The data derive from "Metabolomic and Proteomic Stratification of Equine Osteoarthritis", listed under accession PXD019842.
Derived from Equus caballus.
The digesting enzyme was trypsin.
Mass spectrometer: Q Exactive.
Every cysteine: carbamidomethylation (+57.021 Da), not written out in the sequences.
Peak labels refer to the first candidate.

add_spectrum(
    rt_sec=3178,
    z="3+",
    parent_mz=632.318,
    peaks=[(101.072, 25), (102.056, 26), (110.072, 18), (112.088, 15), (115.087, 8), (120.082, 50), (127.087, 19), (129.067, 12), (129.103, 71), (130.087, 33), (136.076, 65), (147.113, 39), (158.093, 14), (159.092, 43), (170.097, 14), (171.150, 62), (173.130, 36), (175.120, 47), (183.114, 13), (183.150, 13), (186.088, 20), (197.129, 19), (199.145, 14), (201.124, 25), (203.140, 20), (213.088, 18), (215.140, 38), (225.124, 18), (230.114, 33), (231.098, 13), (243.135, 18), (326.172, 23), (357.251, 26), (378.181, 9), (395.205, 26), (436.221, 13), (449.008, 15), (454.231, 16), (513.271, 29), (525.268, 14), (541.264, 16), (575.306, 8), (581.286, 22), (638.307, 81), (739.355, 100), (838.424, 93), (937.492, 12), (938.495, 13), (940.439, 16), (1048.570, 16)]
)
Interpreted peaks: 739.355 [y6]; 838.424 [y7]; 638.307 [y5]; 136.076 [immonium Y]; 171.150 [VV-CO internal]; 175.120 [y1]; 159.092 [immonium W]; 215.140 [a2]; 173.130 [TV-CO internal]; 230.114 [TQ internal]; 102.056 [a1]; 395.205 [y3]; 201.124 [TV internal]; 101.072 [immonium Q]; 326.172 [b3-H2O]; 581.286 [y4]; 186.088 [GQ internal]; 225.124 [b2-H2O]; 243.135 [b2]; 213.088 [ET-H2O internal]; 454.231 [b4-H2O]; 940.439 [b9-H2O]; 112.088 [immonium R-NH3]; 199.145 [VV internal]; 525.268 [b5-H2O]; 158.093 [y1-NH3]; 231.098 [ET internal]; 183.114 [TV-H2O internal]; 938.495 [y8 isotope]; 937.492 [y8]; 129.067 [AG internal]; 378.181 [y3-NH3]
Assignment: ELTQAGQETVVTGWGYR
Reliability: very high, 99%
Modified residues: none; Formula: C83H127N23O28; Calculated mass: 1893.9221 Da; Cleavages seen: 8 of 16; From protein: Vitamin K-dependent protein C (PROC, Q28380); Species: Equus caballus; Precursor neutral mass: 1893.932 Da